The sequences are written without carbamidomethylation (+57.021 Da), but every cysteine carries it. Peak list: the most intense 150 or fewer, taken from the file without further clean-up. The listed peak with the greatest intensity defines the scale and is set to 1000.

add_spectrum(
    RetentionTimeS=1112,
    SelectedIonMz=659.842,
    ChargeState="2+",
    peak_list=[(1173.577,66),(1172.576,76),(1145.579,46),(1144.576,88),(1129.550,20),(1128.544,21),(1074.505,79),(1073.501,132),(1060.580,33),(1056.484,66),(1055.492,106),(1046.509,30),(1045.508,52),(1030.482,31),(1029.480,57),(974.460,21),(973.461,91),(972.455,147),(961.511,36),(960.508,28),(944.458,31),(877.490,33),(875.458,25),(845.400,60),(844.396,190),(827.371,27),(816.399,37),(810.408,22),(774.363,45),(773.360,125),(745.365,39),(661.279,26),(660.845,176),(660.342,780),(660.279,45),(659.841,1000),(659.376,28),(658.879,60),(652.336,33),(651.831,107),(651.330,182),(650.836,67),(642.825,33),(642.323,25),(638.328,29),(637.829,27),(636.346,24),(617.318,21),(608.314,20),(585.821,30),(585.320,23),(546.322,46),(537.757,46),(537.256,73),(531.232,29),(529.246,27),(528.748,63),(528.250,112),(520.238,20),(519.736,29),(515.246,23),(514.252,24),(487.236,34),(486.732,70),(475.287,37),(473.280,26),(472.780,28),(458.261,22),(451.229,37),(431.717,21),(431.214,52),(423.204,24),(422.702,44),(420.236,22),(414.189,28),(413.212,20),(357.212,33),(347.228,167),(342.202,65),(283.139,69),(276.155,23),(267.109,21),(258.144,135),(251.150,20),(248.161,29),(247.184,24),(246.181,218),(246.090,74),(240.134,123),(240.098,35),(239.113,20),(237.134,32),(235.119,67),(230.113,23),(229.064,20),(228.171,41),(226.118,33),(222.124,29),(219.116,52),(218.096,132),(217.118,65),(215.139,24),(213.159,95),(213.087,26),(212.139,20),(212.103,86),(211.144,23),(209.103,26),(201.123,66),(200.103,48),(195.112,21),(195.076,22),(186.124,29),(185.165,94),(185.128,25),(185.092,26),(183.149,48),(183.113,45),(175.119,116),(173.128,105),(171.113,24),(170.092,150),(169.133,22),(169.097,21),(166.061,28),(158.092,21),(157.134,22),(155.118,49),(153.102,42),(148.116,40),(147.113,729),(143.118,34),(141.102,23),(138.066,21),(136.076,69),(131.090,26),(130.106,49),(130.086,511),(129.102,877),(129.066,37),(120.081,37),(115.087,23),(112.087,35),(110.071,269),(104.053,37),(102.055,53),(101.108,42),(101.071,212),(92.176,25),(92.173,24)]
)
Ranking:
1. NMERELAQTVK - 0.99
Modified residues: none | Chemical formula: C54H95N17O19S | Calculated monoisotopic mass: 1317.6711 Da | Share of listed intensity explained: 71% | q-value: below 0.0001 | Source protein: Trigger factor (tig, B6EHK2) | Residues: 272-282 | Measured neutral mass: 1317.669 Da | Order not fixed by the main ion series: N1-M2, E5-L6
Fragment assignments:
101.07 immonium Q
101.11 immonium K
102.06 immonium E
104.05 immonium M
112.09 immonium R-NH3
129.10 y(1)-H2O
130.09 y(1)-NH3
130.11 y(1)-H2O isotope
131.09 y(1)-NH3 isotope
147.11 y(1)
148.12 y(1) isotope
157.13 LA-CO internal
173.13 TV-CO internal
183.11 TV-H2O internal
185.13 LA internal
200.10 AQ internal
201.12 TV internal
212.10 QT-H2O internal
218.10 a(2)
228.17 y(2)-H2O
229.06 b(2)-NH3
230.11 QT internal
246.09 b(2)
246.18 y(2)
247.18 y(2) isotope
347.23 y(3)
414.19 b(7)-NH3++
422.70 b(7)++
423.20 b(7)++ isotope
458.26 y(4)-NH3
472.78 y(8)++
473.28 y(8)++ isotope
475.29 y(4)
486.73 b(8)++
487.24 b(8)++ isotope
528.25 b(9)-H2O++
528.75 b(9)-H2O++ isotope
529.25 b(9)-H2O++ 2nd isotope
531.23 b(4)
537.26 b(9)++
537.76 b(9)++ isotope
546.32 y(5)
650.84 precursor-H2O++
651.33 precursor-NH3++
651.83 precursor-NH3++ isotope
652.34 precursor-NH3++ 2nd isotope
659.84 precursor++
660.34 precursor++ isotope
660.85 precursor++ 2nd isotope
745.37 a(6)
773.36 b(6)
774.36 b(6) isotope
816.40 a(7)
827.37 b(7)-NH3
844.40 b(7)
845.40 b(7) isotope
944.46 a(8)
972.46 b(8)
973.46 b(8) isotope
974.46 b(8) 2nd isotope
1045.51 a(9)
1046.51 a(9) isotope
1055.49 b(9)-H2O
1073.50 b(9)
1074.51 b(9) isotope
1144.58 a(10)
1145.58 a(10) isotope
1172.58 b(10)
1173.58 b(10) isotope

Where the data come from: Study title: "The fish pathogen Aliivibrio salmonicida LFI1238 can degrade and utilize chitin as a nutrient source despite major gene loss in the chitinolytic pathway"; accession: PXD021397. The biological material was derived from Aliivibrio salmonicida LFI1238. Sample details: strain: LFI1238; medium: minimal medium with 1% beta-chitin as sole carbon source; time: mid-exponential phase. Cleaved with trypsin. Acquisition: HCD on Q Exactive.